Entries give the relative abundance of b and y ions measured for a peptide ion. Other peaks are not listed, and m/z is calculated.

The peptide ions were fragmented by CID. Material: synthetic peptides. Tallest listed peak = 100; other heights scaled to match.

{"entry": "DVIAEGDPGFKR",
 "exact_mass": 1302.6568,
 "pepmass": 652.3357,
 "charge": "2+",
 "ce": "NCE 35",
 "mzs": [215.103, 303.214, 328.187, 360.195, 388.706, 399.224, 450.282, 453.227, 488.746, 507.304, 528.266, 545.288, 565.280, 585.288, 594.822, 604.357, 700.315, 719.383, 776.405, 797.368, 854.389, 905.448, 976.485, 1001.457, 1089.569, 1129.552],
 "intensities": [5, 1, 8, 1, 1, 7, 1, 1, 8, 1, 8, 15, 1, 2, 4, 100, 19, 2, 12, 1, 1, 9, 12, 1, 2, 1],
 "assignment": ["b2", "y2", "b3", "y6++", "y7++", "b4", "y3", "y8++", "y9++", "y4", "b5", "y10++", "b11++", "b6", "y11++", "y5", "b7", "y6", "y7", "b8", "b9", "y8", "y9", "b10", "y10", "b11"]}

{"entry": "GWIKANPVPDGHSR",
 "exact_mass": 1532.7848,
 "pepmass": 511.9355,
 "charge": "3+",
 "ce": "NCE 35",
 "mzs": [175.119, 200.109, 228.619, 243.147, 244.108, 262.151, 286.133, 334.659, 335.687, 357.192, 384.193, 384.214, 399.210, 432.720, 433.748, 456.231, 482.274, 485.287, 489.741, 525.260, 539.788, 556.324, 568.298, 571.258, 589.307, 645.849, 668.311, 670.367, 680.344, 738.889, 767.379, 767.420, 864.432, 866.488, 963.541, 1135.589],
 "intensities": [2, 1, 1, 1, 6, 1, 1, 19, 7, 3, 38, 38, 1, 1, 20, 3, 2, 2, 3, 2, 1, 1, 1, 2, 1, 4, 100, 28, 2, 1, 1, 1, 1, 10, 1, 1],
 "assignment": ["y1", "y3++", "y4++", "b4++", "b2", "y2", "y5++", "y6++", "b6++", "b3", "y7++", "b7++", "y3", "y8++", "b8++", "y4", "b9++", "b4", "y9++", "y10++", "b10++", "b5", "b11++", "y5", "y11++", "y12++", "y6", "b6", "b13++", "y13++", "y7", "b7", "y8", "b8", "b9", "b11"]}

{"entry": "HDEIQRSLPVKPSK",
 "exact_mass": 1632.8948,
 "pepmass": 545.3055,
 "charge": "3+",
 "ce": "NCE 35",
 "mzs": [166.102, 230.150, 234.145, 248.114, 253.093, 312.143, 328.211, 331.198, 382.136, 390.193, 428.269, 433.709, 459.293, 490.251, 495.220, 506.319, 538.778, 558.361, 570.348, 588.312, 623.278, 626.890, 652.359, 655.414, 691.412, 744.402, 748.925, 768.498, 779.379, 855.530, 866.411, 979.496, 1011.631, 1076.548, 1139.690, 1175.617, 1303.712],
 "intensities": [18, 4, 9, 1, 26, 2, 5, 45, 10, 19, 3, 11, 9, 100, 14, 17, 29, 3, 10, 66, 7, 14, 72, 39, 66, 21, 99, 38, 3, 5, 3, 27, 1, 1, 1, 8, 1],
 "assignment": ["y3++", "y4++", "y2", "b4++", "b2", "b5++", "y6++", "y3", "b3", "b6++", "y8++", "b7++", "y4", "b8++", "b4", "y9++", "b9++", "y5", "y10++", "b10++", "b5", "y11++", "b11++", "y6", "y12++", "b13++", "y13++", "y7", "b6", "y8", "b7", "b8", "y9", "b9", "y10", "b10", "b11"]}

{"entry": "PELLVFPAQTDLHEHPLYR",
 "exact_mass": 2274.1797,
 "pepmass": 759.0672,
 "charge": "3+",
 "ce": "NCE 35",
 "mzs": [226.137, 227.103, 338.182, 340.187, 343.193, 451.266, 453.271, 476.243, 532.785, 548.319, 552.339, 590.299, 640.823, 685.378, 699.408, 704.852, 731.390, 740.371, 788.897, 796.460, 814.421, 862.431, 867.497, 911.965, 912.968, 951.480, 968.507, 969.510, 995.556, 1025.049, 1051.041, 1064.564, 1089.571, 1096.604, 1179.591, 1211.631, 1280.638, 1324.715, 1408.697, 1461.774],
 "intensities": [1, 7, 2, 18, 2, 1, 14, 1, 6, 7, 18, 1, 2, 5, 17, 1, 19, 12, 72, 3, 3, 66, 1, 100, 23, 4, 46, 10, 1, 33, 2, 3, 6, 1, 1, 2, 1, 1, 1, 1],
 "assignment": ["y3++", "b2", "y2", "b3", "y5++", "y3", "b4", "y7++", "y8++", "y4", "b5", "y9++", "y10++", "y5", "b6", "y11++", "b13++", "y12++", "y13++", "b7", "y6", "y14++", "b8", "y15++", "b16++", "y7", "y16++", "b17++", "b9", "y17++", "b18++", "y8", "y18++", "b10", "y9", "b11", "y10", "b12", "y11", "b13"]}

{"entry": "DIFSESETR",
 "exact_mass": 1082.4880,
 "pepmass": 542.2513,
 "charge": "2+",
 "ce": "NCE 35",
 "mzs": [175.119, 229.118, 246.624, 276.167, 311.146, 354.662, 376.187, 405.209, 428.196, 463.219, 484.738, 492.241, 592.261, 621.284, 679.293, 708.316, 808.336, 855.384, 909.384],
 "intensities": [1, 30, 1, 7, 1, 1, 16, 7, 53, 8, 1, 26, 6, 16, 4, 48, 2, 100, 2],
 "assignment": ["y1", "b2", "y4++", "y2", "y5++", "y6++", "b3", "y3", "y7++", "b4", "y8++", "y4", "b5", "y5", "b6", "y6", "b7", "y7", "b8"]}

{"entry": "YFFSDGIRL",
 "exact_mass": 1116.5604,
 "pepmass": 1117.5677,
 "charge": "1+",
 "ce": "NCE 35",
 "mzs": [401.287, 458.207, 458.309, 545.239, 573.336, 660.266, 660.367, 717.288, 807.436, 830.372, 954.504, 986.473],
 "intensities": [1, 100, 100, 1, 2, 3, 3, 1, 3, 2, 1, 22],
 "assignment": ["y3", "b3", "y4", "b4", "y5", "b5", "y6", "b6", "y7", "b7", "y8", "b8"]}

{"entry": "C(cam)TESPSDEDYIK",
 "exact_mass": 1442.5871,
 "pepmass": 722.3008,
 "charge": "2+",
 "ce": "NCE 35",
 "mzs": [260.197, 262.086, 391.128, 423.260, 435.198, 478.160, 483.724, 527.240, 538.287, 575.213, 662.245, 667.330, 777.272, 782.357, 869.389, 906.315, 966.441, 1021.341, 1053.474, 1182.516, 1184.405, 1283.564, 1297.489],
 "intensities": [2, 14, 12, 5, 1, 21, 5, 1, 5, 3, 2, 10, 4, 4, 6, 2, 100, 2, 59, 31, 4, 2, 10],
 "assignment": ["y2", "b2", "b3", "y3", "y7++", "b4", "y8++", "y9++", "y4", "b5", "b6", "y5", "b7", "y6", "y7", "b8", "y8", "b9", "y9", "y10", "b10", "y11", "b11"]}

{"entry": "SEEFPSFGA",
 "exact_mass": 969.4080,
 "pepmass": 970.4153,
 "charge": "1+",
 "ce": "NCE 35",
 "mzs": [294.145, 346.124, 381.177, 478.230, 493.193, 590.246, 625.298, 677.278, 754.341, 824.346, 881.368, 883.383],
 "intensities": [3, 1, 1, 100, 3, 6, 24, 8, 6, 83, 20, 1],
 "assignment": ["y3", "b3", "y4", "y5", "b4", "b5", "y6", "b6", "y7", "b7", "b8", "y8"]}

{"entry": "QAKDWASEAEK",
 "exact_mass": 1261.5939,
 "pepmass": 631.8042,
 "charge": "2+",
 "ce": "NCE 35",
 "mzs": [200.103, 276.155, 315.156, 328.198, 347.193, 410.695, 443.225, 468.209, 476.235, 494.230, 532.256, 558.751, 563.267, 567.775, 634.304, 700.341, 787.373, 820.384, 916.416, 935.411, 987.453, 1063.505, 1116.496, 1134.543],
 "intensities": [2, 16, 1, 5, 39, 4, 13, 7, 5, 4, 69, 52, 43, 30, 1, 5, 4, 100, 18, 82, 55, 38, 29, 7],
 "assignment": ["b2", "y2", "b5++", "b3", "y3", "y7++", "b4", "y8++", "y4", "b9++", "y9++", "b10++", "y5", "y10++", "y6", "b6", "b7", "y7", "b8", "y8", "b9", "y9", "b10", "y10"]}

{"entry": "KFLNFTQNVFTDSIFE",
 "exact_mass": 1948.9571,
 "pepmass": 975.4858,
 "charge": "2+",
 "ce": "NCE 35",
 "mzs": [276.171, 295.129, 389.255, 408.213, 495.245, 497.261, 503.298, 610.272, 620.330, 650.366, 670.854, 711.320, 728.367, 751.414, 771.883, 828.425, 858.388, 879.472, 901.959, 957.456, 993.515, 1071.499, 1092.584, 1199.558, 1239.652, 1300.606, 1340.700, 1447.674, 1455.727, 1542.759, 1561.717, 1655.843, 1674.801, 1802.911, 1821.869],
 "intensities": [1, 20, 5, 3, 5, 1, 4, 4, 2, 17, 2, 26, 11, 13, 23, 43, 55, 29, 76, 22, 10, 8, 100, 7, 38, 13, 14, 6, 14, 7, 6, 42, 4, 1, 1],
 "assignment": ["b2", "y2", "b3", "y3", "y4", "b8++", "b4", "y5", "b10++", "b5", "b11++", "y6", "b12++", "b6", "b13++", "b14++", "y7", "b7", "b15++", "y8", "b8", "y9", "b9", "y10", "b10", "y11", "b11", "y12", "b12", "b13", "y13", "b14", "y14", "b15", "y15"]}

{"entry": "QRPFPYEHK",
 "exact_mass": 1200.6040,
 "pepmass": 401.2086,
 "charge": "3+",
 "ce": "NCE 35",
 "mzs": [142.589, 143.087, 147.113, 191.614, 207.111, 265.148, 284.172, 285.167, 313.674, 337.169, 382.220, 410.703, 413.214, 459.229, 459.727, 528.257, 529.288, 537.280, 576.278, 626.341, 673.330, 789.404, 820.399, 917.452, 918.447],
 "intensities": [1, 1, 6, 1, 1, 19, 12, 10, 38, 90, 7, 1, 16, 15, 15, 24, 100, 17, 54, 1, 43, 1, 1, 1, 3],
 "assignment": ["y2++", "b2++", "y1", "b3++", "y3++", "b4++", "y2", "b2", "b5++", "y5++", "b3", "y6++", "y3", "y7++", "b7++", "b8++", "b4", "y8++", "y4", "b5", "y5", "b6", "y6", "y7", "b7"]}

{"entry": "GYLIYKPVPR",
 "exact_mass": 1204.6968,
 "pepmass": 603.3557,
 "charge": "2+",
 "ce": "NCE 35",
 "mzs": [175.119, 221.092, 272.172, 334.176, 371.240, 418.239, 436.771, 447.260, 468.293, 493.313, 516.300, 574.845, 596.388, 610.324, 738.419, 759.451, 835.471, 872.535, 934.540, 985.619, 1031.592],
 "intensities": [7, 12, 10, 41, 5, 5, 22, 19, 97, 43, 72, 19, 62, 6, 2, 100, 5, 42, 8, 6, 24],
 "assignment": ["y1", "b2", "y2", "b3", "y3", "b7++", "y7++", "b4", "y4", "y8++", "b9++", "y9++", "y5", "b5", "b6", "y6", "b7", "y7", "b8", "y8", "b9"]}

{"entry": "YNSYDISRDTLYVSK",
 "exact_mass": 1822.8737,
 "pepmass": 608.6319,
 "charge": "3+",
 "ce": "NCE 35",
 "mzs": [234.145, 278.114, 305.184, 333.213, 355.708, 365.146, 413.221, 491.272, 496.277, 500.230, 528.209, 534.788, 557.744, 591.330, 608.267, 609.361, 643.236, 648.843, 664.810, 710.408, 730.375, 746.341, 756.320, 773.891, 825.435, 830.912, 843.352, 999.453, 1114.480, 1181.652, 1215.528, 1296.679, 1459.743],
 "intensities": [1, 12, 1, 1, 1, 2, 1, 2, 3, 1, 1, 4, 1, 15, 1, 1, 1, 19, 1, 1, 18, 1, 1, 100, 2, 17, 1, 1, 1, 1, 1, 1, 1],
 "assignment": ["y2", "b2", "y5++", "y3", "y6++", "b3", "y7++", "y8++", "y4", "b8++", "b4", "y9++", "b9++", "y10++", "b10++", "y5", "b5", "y11++", "b11++", "y6", "y12++", "b12++", "b6", "y13++", "y7", "y14++", "b7", "b8", "b9", "y10", "b10", "y11", "y12"]}